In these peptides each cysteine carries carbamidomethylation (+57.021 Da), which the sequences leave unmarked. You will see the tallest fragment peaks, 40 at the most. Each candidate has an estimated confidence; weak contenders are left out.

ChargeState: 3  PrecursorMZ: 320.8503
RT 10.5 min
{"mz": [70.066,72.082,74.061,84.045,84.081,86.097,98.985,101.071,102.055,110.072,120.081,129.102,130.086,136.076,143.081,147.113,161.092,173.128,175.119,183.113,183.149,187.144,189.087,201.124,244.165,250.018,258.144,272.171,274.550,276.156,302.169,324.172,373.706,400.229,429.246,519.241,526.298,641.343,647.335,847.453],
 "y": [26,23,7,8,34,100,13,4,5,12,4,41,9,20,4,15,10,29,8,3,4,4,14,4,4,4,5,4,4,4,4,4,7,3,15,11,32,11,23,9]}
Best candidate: LTVKNEEK (99%)
Molecular formula: C41H73N11O15; Matched intensity: 63%; Bonds covered: 6 of 7; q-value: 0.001; Measured neutral mass: 959.529 Da; Residues whose order the peaks leave open: N5-E6
Marked peaks: immonium V = 72.082, y1^2+ = 74.061, immonium E-H2O = 84.045, immonium K-NH3 = 84.081, immonium L/I = 86.097, immonium E = 102.055, y1-H2O = 129.102, y1-NH3 = 130.086, y1 = 147.113, internal TV-CO = 173.128, internal TV-H2O = 183.113, a2 = 187.144, internal TV = 201.124, y2-H2O = 258.144, y2 = 276.156, y5^2+ = 324.172, y6^2+ = 373.706, y4 = 519.241, y5 = 647.335, y7 = 847.453

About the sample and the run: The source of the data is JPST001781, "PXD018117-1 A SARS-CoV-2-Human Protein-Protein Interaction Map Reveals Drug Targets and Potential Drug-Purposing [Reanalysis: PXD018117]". Digested with trypsin. The experiment used Q Exactive Plus as its mass spectrometer.